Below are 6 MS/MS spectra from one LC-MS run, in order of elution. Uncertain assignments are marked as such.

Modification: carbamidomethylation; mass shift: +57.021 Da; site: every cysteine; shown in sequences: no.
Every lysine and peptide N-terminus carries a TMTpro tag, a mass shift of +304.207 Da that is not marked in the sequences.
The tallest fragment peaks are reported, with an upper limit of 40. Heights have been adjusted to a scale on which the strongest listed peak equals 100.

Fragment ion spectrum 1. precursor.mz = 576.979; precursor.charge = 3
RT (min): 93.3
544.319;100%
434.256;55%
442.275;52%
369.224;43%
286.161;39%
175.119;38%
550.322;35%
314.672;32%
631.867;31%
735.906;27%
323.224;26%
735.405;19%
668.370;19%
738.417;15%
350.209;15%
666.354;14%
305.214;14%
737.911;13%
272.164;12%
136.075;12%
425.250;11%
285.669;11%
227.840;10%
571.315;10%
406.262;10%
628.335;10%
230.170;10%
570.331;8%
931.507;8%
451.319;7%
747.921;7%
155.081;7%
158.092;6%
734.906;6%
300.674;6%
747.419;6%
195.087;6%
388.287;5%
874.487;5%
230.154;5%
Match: HQLGPSLRS[+79.9663]PPR 85%
Ions assigned:
mz,ion
544.319,precursor-H3PO4(3+)
442.275,b1
369.224,y3
175.119,y1
631.867,b9-H3PO4(2+)
305.214,tag ion
285.669,b2(2+)
570.331,b2
158.092,y1-NH3

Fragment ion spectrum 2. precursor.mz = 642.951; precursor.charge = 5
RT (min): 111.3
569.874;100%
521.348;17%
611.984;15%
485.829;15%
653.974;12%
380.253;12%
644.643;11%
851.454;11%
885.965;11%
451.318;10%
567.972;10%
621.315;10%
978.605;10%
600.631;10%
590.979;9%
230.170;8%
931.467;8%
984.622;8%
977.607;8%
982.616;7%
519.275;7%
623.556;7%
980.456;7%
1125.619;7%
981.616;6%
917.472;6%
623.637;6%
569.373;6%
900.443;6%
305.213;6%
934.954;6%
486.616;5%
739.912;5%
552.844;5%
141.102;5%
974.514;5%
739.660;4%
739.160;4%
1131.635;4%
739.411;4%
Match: KPRPS[+79.9663]EGDEDCLPASKK 99%
Ions assigned:
mz,ion
569.874,y5(2+)
521.348,y4(2+)
485.829,y3(2+)
653.974,b11(3+)
380.253,y5(3+)
851.454,b10-H3PO4(2+)
451.318,y1
600.631,b10(3+)
931.467,b11-H3PO4(2+)
519.275,b8(3+)
980.456,b11(2+)
900.443,b10(2+)
305.213,tag ion

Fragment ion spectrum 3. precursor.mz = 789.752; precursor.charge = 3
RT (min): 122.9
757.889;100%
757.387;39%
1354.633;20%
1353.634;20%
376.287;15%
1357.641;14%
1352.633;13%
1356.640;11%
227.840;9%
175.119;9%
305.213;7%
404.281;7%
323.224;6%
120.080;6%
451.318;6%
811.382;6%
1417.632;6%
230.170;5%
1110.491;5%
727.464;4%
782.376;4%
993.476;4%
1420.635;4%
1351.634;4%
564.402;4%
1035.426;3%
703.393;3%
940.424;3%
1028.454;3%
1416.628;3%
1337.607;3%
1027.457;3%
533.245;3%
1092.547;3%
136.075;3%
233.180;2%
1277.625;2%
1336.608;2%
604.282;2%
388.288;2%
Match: TESNQEVANPEHYIK 90%
Ions assigned:
mz,ion
1357.641,b10-NH3
305.213,tag ion
451.318,y1
727.464,y3
993.476,b6
564.402,y2
1092.547,b7
136.075,imm. Y
1277.625,b9

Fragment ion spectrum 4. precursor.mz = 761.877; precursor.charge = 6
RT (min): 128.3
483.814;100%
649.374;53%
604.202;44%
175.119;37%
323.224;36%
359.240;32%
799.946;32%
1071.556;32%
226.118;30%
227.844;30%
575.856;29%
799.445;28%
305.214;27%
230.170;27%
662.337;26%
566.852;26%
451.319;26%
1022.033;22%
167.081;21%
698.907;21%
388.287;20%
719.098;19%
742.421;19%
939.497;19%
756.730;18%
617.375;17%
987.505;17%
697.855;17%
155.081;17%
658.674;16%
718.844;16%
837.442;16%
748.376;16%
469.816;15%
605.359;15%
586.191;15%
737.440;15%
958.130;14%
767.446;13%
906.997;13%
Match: KTQPSM[+15.9949]VSNPGSCSDPQPS[+79.9663]PEM[+15.9949]KPHSYLDAIR 75% / KTQPSM[+15.9949]VSNPGSCS[+79.9663]DPQPSPEM[+15.9949]KPHSYLDAIR 5% / KTQPSM[+15.9949]VSNPGS[+79.9663]CSDPQPSPEM[+15.9949]KPHSYLDAIR 5%
The doubt is over which residue is modified.
Ions assigned, taking the likeliest candidate:
mz,ion
483.814,b3(2+)
649.374,b6(2+)
604.202,internal PGSCSD
175.119,y1
359.240,y3
799.946,b9(2+) 13C
1071.556,y9
226.118,internal QP
575.856,b5(2+)
799.445,b9(2+)
305.214,tag ion
566.852,b5-H2O(2+)
1022.033,y15-H3PO4(2+)
698.907,b7(2+)
742.421,b8(2+)
155.081,internal PG
837.442,y7

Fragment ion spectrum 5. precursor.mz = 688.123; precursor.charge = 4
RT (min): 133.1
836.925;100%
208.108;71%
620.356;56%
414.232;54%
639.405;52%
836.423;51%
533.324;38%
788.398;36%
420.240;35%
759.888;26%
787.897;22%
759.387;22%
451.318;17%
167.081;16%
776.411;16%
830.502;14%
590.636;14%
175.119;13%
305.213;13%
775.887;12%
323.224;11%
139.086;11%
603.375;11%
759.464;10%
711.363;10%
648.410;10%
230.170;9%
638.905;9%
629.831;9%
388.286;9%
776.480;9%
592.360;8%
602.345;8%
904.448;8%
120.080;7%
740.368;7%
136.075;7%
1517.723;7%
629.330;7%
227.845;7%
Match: LQGVGALGQAASDNSGPEDAKR 90%
Ions assigned:
mz,ion
830.502,b6
175.119,y1
305.213,tag ion
775.887,y12(2+)
603.375,b3
759.464,b5
740.368,y11(2+)

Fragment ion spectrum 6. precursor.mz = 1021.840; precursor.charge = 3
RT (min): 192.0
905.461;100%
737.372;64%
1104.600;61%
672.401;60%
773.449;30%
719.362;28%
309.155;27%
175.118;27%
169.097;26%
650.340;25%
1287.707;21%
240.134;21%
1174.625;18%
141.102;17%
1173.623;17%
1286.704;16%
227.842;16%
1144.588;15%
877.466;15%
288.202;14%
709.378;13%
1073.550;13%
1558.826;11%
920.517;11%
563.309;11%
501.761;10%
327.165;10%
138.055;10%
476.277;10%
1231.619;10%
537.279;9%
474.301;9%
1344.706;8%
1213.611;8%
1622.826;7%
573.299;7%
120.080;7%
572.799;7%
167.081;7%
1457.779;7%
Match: GNSSSPAPAASITSM[+15.9949]LS[+79.9663]PSFTPTSVIR 98%
Ions assigned:
mz,ion
905.461,b7
737.372,b5
1104.600,y10
672.401,y6
773.449,y7
719.362,b5-H2O
175.118,y1
169.097,internal PA
650.340,b4
1287.707,y12-H3PO4 13C
240.134,internal APA
1174.625,y11-H3PO4 13C
141.102,internal PA-CO
1173.623,y11-H3PO4
1286.704,y12-H3PO4
1144.588,b10
877.466,a7
288.202,y2
709.378,a5
1073.550,b9
920.517,y8
563.309,b3
327.165,internal PAAS
476.277,b2
1231.619,b11
474.301,y4
1344.706,b12
1213.611,b11-H2O
120.080,imm. F

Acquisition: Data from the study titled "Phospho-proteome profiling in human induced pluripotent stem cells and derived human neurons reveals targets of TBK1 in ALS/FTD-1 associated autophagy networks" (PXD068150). Origin (species): Homo sapiens. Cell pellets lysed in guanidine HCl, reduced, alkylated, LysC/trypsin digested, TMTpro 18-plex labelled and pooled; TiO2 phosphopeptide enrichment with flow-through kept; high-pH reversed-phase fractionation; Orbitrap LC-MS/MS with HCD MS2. Recorded for this sample: method: TMTpro 18-plex, Orbitrap HCD MS2. Digestion enzyme: trypsin. Spectra were acquired by HCD fragmentation.